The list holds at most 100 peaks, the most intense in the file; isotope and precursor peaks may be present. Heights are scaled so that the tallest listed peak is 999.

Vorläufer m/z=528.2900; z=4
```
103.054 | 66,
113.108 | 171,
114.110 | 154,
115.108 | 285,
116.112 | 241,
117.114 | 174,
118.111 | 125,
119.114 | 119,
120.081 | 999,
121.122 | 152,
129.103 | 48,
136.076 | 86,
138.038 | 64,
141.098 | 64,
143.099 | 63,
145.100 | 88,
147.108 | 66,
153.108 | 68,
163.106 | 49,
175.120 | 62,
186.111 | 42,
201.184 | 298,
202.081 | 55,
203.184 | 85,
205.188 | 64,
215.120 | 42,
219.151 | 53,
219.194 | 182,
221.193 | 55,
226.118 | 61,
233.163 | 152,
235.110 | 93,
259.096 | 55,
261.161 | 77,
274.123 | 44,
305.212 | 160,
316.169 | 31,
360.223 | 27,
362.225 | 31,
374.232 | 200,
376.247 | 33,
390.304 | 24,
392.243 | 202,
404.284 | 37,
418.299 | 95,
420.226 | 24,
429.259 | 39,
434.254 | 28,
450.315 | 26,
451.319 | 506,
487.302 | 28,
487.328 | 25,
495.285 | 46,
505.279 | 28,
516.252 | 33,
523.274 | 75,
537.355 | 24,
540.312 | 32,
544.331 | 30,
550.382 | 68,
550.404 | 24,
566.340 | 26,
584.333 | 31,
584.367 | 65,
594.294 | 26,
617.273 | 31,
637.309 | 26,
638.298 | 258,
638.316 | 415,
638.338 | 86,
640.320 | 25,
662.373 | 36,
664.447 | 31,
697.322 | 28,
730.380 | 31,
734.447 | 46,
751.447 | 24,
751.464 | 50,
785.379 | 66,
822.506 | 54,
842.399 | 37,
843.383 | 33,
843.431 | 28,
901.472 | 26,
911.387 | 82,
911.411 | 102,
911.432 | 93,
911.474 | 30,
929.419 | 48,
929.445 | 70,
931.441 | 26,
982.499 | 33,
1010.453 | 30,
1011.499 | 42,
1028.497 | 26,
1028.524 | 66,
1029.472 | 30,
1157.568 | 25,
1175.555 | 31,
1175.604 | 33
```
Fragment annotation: y1 +K(+304.21) = 451.319 | y2 +V = 550.382 | y4 +SN = 751.464 | y5 +A = 822.506 | b1 +(+304.21)-S = 392.243 | b3 +MD = 638.316 | b4 +F = 785.379 | b5 +G = 842.399 | b6 +S = 929.445 | b7 +V = 1028.497 | b8 +F = 1175.555 | y4-NH3 = 734.447 | b2-H2O = 505.279 | b6-H2O = 911.432 | b8-H2O = 1157.568 | a2 = 495.285 | cleaved tag = 305.212 | reporter = 113.108 | reporter = 114.110 | reporter = 115.108 | reporter = 116.112 | reporter = 117.114 | reporter = 118.111 | reporter = 119.114 | reporter = 121.122
Suggested sequence: (+304.21)-SMDFGSVFLASNVK(+304.21)
Probability: 99%
Modified residues: an iTRAQ 8-plex tag on the N-terminus and an iTRAQ 8-plex tag on K14 | Error: -3.8 ppm | Explained intensity: 39% | Protein's organism: Arachis hypogaea | Precursor neutral mass: 2109.131 Da

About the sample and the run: Taxon: Arachis hypogaea. Experimental condition: run type: fraction series; material: shell; extract: high-pH reversed-phase peptide fraction; itraq channels: mixed treatment conditions. Digestion enzyme: trypsin. Mass spectrometer: TripleTOF 5600.